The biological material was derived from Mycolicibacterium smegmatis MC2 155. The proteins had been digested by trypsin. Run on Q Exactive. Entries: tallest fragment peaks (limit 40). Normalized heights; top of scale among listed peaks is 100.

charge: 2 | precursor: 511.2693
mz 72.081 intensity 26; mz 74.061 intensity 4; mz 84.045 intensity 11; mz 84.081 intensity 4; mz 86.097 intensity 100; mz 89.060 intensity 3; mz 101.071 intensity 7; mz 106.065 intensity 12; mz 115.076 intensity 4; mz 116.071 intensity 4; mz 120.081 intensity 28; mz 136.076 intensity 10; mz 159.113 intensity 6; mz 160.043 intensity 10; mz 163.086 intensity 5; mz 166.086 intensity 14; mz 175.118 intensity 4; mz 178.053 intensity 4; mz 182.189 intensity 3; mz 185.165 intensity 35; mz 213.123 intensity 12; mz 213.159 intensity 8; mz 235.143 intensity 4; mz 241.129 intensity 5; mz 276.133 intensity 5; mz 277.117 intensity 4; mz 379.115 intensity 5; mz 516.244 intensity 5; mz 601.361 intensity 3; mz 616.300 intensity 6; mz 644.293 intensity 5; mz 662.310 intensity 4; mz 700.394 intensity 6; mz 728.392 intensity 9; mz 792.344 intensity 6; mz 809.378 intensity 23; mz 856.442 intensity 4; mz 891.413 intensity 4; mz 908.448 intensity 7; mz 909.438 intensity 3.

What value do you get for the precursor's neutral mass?
It comes to 1020.524 Da, via (m/z − 1.00728) × 2.

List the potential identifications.
IVTREEQF [strong, 95%]

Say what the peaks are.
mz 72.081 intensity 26 [immonium V]; mz 74.061 intensity 4 [immonium T]; mz 84.045 intensity 11 [immonium E-H2O]; mz 84.081 intensity 4 [none]; mz 86.097 intensity 100 [immonium L/I]; mz 89.060 intensity 3 [none]; mz 101.071 intensity 7 [immonium Q]; mz 106.065 intensity 12 [none]; mz 115.076 intensity 4 [none]; mz 116.071 intensity 4 [none]; mz 120.081 intensity 28 [immonium F]; mz 136.076 intensity 10 [none]; mz 159.113 intensity 6 [none]; mz 160.043 intensity 10 [none]; mz 163.086 intensity 5 [none]; mz 166.086 intensity 14 [y1]; mz 175.118 intensity 4 [none]; mz 178.053 intensity 4 [none]; mz 182.189 intensity 3 [none]; mz 185.165 intensity 35 [a2]; mz 213.123 intensity 12 [none]; mz 213.159 intensity 8 [b2]; mz 235.143 intensity 4 [none]; mz 241.129 intensity 5 [none]; mz 276.133 intensity 5 [y2-H2O]; mz 277.117 intensity 4 [y2-NH3]; mz 379.115 intensity 5 [none]; mz 516.244 intensity 5 [none]; mz 601.361 intensity 3 [none]; mz 616.300 intensity 6 [none]; mz 644.293 intensity 5 [none]; mz 662.310 intensity 4 [none]; mz 700.394 intensity 6 [a6]; mz 728.392 intensity 9 [b6]; mz 792.344 intensity 6 [y6-NH3]; mz 809.378 intensity 23 [y6]; mz 856.442 intensity 4 [b7]; mz 891.413 intensity 4 [y7-NH3]; mz 908.448 intensity 7 [y7]; mz 909.438 intensity 3 [none].

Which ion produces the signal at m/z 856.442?
For m/z 856.442, the assignment is b7: the first 7 residues (IVTREEQ), charge 1+.

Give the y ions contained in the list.
y1, y6 and y7.

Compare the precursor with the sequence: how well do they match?
The calculated value is m/z 511.2693, and the resulting error is 0.0 ppm.

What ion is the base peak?
What appears at m/z 86.097 is immonium L/I, namely the immonium ion of leucine or isoleucine.